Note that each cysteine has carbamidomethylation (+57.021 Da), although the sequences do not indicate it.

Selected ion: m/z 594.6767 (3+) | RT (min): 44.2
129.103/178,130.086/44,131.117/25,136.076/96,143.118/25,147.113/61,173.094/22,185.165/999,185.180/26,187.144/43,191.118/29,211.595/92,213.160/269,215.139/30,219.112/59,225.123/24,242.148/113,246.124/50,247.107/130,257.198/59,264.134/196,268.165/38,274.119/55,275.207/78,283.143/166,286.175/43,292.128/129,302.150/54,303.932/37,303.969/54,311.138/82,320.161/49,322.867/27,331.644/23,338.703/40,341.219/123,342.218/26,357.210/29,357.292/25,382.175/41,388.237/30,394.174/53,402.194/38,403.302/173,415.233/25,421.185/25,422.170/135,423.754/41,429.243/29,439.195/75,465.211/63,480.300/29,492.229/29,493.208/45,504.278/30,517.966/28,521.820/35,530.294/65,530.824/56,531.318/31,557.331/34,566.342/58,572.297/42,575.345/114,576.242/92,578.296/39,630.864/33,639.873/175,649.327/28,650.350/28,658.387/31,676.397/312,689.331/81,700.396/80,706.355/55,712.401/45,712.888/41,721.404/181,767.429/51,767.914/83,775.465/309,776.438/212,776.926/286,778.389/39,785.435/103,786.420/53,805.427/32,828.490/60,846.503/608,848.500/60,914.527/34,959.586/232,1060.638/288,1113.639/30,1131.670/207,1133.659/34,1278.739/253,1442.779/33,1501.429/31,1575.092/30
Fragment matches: {"147.113": "y(1)", "275.207": "y(2)", "403.302": "y(3)", "575.345": "y(5)", "676.397": "y(6)", "338.703": "y(6)^2+", "775.465": "y(7)", "388.237": "y(7)^2+", "846.503": "y(8)", "423.754": "y(8)^2+", "959.586": "y(9)", "480.300": "y(9)^2+", "1060.638": "y(10)", "530.824": "y(10)^2+", "1131.670": "y(11)", "566.342": "y(11)^2+", "1278.739": "y(12)", "639.873": "y(12)^2+", "721.404": "y(13)^2+", "785.435": "y(14)^2+", "213.160": "b(2)", "341.219": "b(3)", "504.278": "b(4)", "129.103": "y(1)-H2O", "130.086": "y(1)-NH3", "257.198": "y(2)-H2O", "658.387": "y(6)-H2O", "828.490": "y(8)-H2O", "521.820": "y(10)-H2O^2+", "630.864": "y(12)-H2O^2+", "712.401": "y(13)-H2O^2+", "712.888": "y(13)-NH3^2+", "776.926": "y(14)-NH3^2+", "805.427": "b(7)-H2O", "185.165": "a(2)", "173.094": "int. AT", "187.144": "int. TI-CO", "191.118": "int. FA-CO", "215.139": "int. TI", "219.112": "int. FA", "242.148": "int. IQ", "264.134": "int. QY-CO", "268.165": "int. ATI-H2O", "283.143": "int. YF-CO", "286.175": "int. ATI", "292.128": "int. QY", "302.150": "int. FAT-H2O", "311.138": "int. YF", "320.161": "int. FAT", "357.210": "int. ATIA", "382.175": "int. YFA", "429.243": "int. GDKK", "439.195": "int. QYF", "136.076": "imm. Y"}
Leading candidate: VIQYFATIAVTGDKKK, very strong
Formula: C83H136N20O23 | Mass error: -0.3 ppm | Bonds covered: 13 of 15 | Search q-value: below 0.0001 | Neutral mass: 1781.008 Da | Residues the ladder does not order: V1-I2, G12-D13

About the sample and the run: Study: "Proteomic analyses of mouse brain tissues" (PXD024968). Sample species: Mus musculus. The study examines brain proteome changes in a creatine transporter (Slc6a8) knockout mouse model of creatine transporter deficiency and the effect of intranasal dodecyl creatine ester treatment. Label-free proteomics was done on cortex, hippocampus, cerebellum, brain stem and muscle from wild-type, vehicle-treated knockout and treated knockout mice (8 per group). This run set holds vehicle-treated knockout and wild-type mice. Digestion: trypsin. Acquisition: HCD on Q Exactive HF.